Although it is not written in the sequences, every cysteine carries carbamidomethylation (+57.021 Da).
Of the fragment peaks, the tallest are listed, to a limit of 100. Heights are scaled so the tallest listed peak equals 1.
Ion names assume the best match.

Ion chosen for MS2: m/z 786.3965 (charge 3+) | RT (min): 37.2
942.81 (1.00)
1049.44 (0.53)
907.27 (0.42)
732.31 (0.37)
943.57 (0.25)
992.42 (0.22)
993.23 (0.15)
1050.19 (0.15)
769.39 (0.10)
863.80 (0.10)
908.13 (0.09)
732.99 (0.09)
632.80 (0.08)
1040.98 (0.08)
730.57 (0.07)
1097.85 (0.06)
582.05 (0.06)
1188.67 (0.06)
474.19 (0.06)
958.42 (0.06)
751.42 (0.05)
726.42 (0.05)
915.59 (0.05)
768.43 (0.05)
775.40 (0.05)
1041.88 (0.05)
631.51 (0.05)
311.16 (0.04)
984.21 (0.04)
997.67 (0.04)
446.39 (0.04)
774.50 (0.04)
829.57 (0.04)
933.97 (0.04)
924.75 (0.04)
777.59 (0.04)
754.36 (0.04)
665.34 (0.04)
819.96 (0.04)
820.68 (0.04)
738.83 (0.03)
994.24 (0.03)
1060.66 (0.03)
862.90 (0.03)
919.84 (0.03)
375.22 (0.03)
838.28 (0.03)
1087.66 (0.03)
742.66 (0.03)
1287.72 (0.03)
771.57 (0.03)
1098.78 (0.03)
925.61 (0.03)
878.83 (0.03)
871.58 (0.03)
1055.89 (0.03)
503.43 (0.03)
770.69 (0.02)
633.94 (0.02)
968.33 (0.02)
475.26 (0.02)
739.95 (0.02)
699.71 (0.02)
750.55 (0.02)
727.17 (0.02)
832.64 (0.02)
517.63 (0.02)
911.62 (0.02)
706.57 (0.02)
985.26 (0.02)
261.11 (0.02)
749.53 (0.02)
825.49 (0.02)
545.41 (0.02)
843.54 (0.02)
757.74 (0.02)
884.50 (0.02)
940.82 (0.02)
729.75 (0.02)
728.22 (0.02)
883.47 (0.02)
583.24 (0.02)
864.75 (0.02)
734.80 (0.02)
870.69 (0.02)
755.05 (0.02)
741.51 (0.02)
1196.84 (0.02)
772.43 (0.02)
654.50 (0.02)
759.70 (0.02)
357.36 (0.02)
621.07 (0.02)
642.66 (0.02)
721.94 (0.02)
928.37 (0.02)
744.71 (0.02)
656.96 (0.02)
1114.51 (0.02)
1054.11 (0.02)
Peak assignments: 261.11 is b2, 375.22 is b3, 474.19 is b4, 545.41 is b5, 732.31 is y19(3+), 819.96 is y13(2+), 863.80 is y14(2+), 907.27 is y15(2+), 915.59 is y8, 942.81 is y16(2+), 992.42 is y17(2+), 1049.44 is y18(2+) or b18(2+)
Proposed peptide: YPNVASSYFREQGEQVEIIK
Certainty: 0.99
Mods: none
Molecular formula: C106H161N27O34
Precursor mass error: -1.0 ppm
Intensity explained: 46%
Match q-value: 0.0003
From protein: ATP phosphoribosyltransferase (hisG, O34520)
Residues: 118-137
Organism: Bacillus subtilis
Neutral mass: 2356.168 Da
Order not fixed by the main ion series: Y8-Q12, G13-K20

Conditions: Organism(s): Bacillus subtilis subsp. subtilis str. 168. Sample conditions: strain: 168 trp+; material: cells (intracellular proteins); extract: Lys-C digest; method: LTQ Orbitrap Elite, CID. Fragmented using CID. Low-resolution MS/MS; allow 0.5 m/z on fragment masses.